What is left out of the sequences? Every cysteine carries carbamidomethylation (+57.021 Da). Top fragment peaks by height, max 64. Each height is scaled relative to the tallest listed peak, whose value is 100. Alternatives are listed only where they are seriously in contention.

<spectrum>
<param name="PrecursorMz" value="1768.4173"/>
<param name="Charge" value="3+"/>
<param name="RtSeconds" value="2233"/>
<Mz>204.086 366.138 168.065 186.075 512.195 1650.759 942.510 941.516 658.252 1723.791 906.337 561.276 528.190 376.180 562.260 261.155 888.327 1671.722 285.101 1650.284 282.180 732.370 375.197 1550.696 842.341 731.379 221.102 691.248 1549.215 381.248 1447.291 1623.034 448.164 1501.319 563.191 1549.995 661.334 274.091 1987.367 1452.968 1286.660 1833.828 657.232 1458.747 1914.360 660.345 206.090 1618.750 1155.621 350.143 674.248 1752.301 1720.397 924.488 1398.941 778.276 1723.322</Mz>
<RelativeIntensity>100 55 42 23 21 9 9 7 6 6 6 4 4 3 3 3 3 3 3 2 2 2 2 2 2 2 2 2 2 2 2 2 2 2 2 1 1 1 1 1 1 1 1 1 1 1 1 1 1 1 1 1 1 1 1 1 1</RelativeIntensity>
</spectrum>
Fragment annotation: none
Candidates, best first: no peptide assigned

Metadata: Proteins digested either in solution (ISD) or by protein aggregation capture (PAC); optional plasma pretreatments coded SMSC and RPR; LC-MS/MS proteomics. The digesting enzyme was trypsin. Fragmentation: HCD.